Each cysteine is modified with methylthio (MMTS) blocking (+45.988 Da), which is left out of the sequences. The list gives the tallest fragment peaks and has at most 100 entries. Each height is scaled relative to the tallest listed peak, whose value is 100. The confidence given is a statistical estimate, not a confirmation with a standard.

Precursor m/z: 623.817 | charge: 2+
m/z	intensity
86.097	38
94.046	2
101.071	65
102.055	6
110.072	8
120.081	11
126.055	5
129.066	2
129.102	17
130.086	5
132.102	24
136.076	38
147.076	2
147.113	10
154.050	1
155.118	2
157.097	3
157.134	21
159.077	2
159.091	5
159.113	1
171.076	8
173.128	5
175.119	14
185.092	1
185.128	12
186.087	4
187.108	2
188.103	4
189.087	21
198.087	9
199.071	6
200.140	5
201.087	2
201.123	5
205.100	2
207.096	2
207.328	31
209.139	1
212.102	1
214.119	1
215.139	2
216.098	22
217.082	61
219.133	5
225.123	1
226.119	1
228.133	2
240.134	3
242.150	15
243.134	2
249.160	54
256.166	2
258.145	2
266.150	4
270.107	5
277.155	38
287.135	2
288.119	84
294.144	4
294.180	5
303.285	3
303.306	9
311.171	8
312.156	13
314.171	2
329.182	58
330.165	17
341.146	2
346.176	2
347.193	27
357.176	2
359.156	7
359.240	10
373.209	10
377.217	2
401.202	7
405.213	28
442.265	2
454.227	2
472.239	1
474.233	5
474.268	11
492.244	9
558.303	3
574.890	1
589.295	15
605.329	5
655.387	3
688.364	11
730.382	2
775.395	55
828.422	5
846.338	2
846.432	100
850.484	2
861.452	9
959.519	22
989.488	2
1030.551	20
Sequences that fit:
1. SEAIASVDDAIR, probability 99%
Molecular formula: C51H87N15O21
Calculated mass: 1245.6201 Da
Intensity explained: 46%
Backbone bonds with an ion: 9 of 11
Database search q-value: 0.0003
From protein: Epidermal growth factor receptor kinase substrate 8-like protein 2 (Eps8l2, Q99K30)
Taxon: Mus musculus
Residues whose order the peaks leave open: S1-E2, A10-I11
Identified fragments: 175.119 = y1; 359.240 = y3; 474.268 = y4; 589.295 = y5; 688.364 = y6; 775.395 = y7; 846.432 = y8; 959.519 = y9; 1030.551 = y10; 217.082 = b2; 288.119 = b3; 401.202 = b4; 472.239 = b5; 828.422 = y8-H2O; 199.071 = b2-H2O; 270.107 = b3-H2O; 454.227 = b5-H2O; 189.087 = a2; 373.209 = a4; 157.134 = int AI-CO; 159.077 = int AS; 159.113 = int SV-CO; 185.128 = int AI; 187.108 = int SV; 201.087 = int EA; 240.134 = int ASV-H2O; 256.166 = int AIA; 258.145 = int ASV; 314.171 = int EAI; 86.097 = imm. L/I; 102.055 = imm. E

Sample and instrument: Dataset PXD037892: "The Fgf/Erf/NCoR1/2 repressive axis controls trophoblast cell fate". Taxon: Mus musculus. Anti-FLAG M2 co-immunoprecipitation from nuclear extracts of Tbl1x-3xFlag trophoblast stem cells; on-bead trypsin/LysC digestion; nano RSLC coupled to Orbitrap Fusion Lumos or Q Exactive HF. Digestion of the proteins employed trypsin. Spectra were acquired by HCD fragmentation.